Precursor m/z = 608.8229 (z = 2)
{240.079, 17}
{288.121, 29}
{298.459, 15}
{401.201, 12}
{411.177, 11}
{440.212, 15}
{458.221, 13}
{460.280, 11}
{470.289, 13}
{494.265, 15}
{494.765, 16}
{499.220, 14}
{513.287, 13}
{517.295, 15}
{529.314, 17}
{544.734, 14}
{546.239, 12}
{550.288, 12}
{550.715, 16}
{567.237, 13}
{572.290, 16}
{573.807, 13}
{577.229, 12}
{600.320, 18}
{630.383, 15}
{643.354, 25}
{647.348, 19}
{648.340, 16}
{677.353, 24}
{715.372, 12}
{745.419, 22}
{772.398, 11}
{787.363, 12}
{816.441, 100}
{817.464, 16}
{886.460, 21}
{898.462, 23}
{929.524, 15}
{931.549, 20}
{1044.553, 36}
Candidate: TADLGIEELQK
Estimated confidence: 99%
Mods: none | Chemical formula: C52H89N13O20 | Bond coverage: 5 of 10 | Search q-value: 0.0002 | From protein: Cell division protein FtsZ (ftsZ, Q57C84) | Location: 149-159 | Protein's organism: Brucella abortus | Measured neutral mass: 1215.631 Da | Order taken from the database: T1-A2, I6-E7, E8-K11
Labelled peaks:
401.20 → b4
440.21 → b5-H2O
458.22 → b5
517.30 → y4
816.44 → y7
929.52 → y8
1044.55 → y9

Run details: The analysed material came from Brucella abortus. Experimental condition: material: cell lysate; extract: Strep-tag affinity pull-down of MpcA (MagStrep XT beads). The peptides come from proteins digested with trypsin. Instrument | timsTOF Pro.